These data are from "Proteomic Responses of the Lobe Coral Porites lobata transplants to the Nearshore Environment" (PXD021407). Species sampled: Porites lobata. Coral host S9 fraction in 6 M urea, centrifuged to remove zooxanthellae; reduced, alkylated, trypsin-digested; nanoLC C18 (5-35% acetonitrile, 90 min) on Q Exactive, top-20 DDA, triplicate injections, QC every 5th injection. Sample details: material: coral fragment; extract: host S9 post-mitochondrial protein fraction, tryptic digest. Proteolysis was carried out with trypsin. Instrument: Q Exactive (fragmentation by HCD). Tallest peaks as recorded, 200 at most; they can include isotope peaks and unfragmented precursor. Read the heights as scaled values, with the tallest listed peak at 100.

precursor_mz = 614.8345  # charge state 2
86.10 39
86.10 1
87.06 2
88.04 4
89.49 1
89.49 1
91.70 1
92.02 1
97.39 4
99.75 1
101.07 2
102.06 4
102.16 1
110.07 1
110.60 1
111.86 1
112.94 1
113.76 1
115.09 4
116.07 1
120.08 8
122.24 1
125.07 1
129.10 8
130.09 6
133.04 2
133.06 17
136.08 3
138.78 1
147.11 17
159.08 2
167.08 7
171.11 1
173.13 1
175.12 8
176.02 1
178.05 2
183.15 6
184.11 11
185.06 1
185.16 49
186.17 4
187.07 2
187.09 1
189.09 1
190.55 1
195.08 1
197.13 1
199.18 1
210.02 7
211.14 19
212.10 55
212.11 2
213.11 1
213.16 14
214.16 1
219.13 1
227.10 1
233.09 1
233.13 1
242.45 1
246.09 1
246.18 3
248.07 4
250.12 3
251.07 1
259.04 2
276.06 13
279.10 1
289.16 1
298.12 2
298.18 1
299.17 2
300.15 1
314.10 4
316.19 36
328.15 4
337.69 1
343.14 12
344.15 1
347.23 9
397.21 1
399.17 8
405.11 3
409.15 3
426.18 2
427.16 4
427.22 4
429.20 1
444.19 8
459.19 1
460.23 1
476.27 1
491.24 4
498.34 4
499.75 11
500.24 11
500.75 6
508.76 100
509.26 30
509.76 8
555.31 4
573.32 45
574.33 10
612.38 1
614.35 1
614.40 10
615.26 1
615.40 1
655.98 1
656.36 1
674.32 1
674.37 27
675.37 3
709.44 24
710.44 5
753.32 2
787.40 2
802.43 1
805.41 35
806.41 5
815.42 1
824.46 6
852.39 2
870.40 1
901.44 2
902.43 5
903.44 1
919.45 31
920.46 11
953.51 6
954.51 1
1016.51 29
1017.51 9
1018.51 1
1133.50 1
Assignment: LVPNMTPETVK, confident, 99%
Mods: none; Elemental formula: C54H93N13O17S; Monoisotopic mass: 1227.6533 Da; Matched intensity: 69%; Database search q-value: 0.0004; Source protein: Peptidase M20 dimerisation domain-containing protein (PLOB_00001864, A0ABN8Q3K1); Protein positions: 329-339; Taxon: Porites lobata; Residues the ladder does not order: L1-V2
Fragment annotation:
mz,ion
86.10,L/I immonium
87.06,N immonium
102.06,E immonium
129.10,y1-H2O
130.09,y1-NH3
147.11,y1
184.11,PN-CO internal
185.16,a2
186.17,a2 isotope
197.13,VP internal
212.10,PN internal
213.11,PN internal isotope
213.16,b2
214.16,b2 isotope
227.10,PE internal
233.09,MT internal
246.09,NM internal
246.18,y2
328.15,TPE internal
337.69,y6++
343.14,PNM internal
344.15,PNM internal isotope
347.23,y3
427.22,PETV internal
429.20,TPET internal
444.19,PNMT internal
459.19,MTPE internal
460.23,y8++
476.27,y4
499.75,y9-H2O++
500.24,y9-NH3++
500.75,y9-NH3++ isotope
508.76,y9++
509.26,y9++ isotope
509.76,y9++ 2nd isotope
555.31,y5-H2O
573.32,y5
574.33,y5 isotope
656.36,y6-H2O
674.37,y6
675.37,y6 isotope
787.40,y7-H2O
805.41,y7
806.41,y7 isotope
901.44,y8-H2O
902.43,y8-NH3
903.44,y8-NH3 isotope
919.45,y8
920.46,y8 isotope
1016.51,y9
1017.51,y9 isotope
1018.51,y9 2nd isotope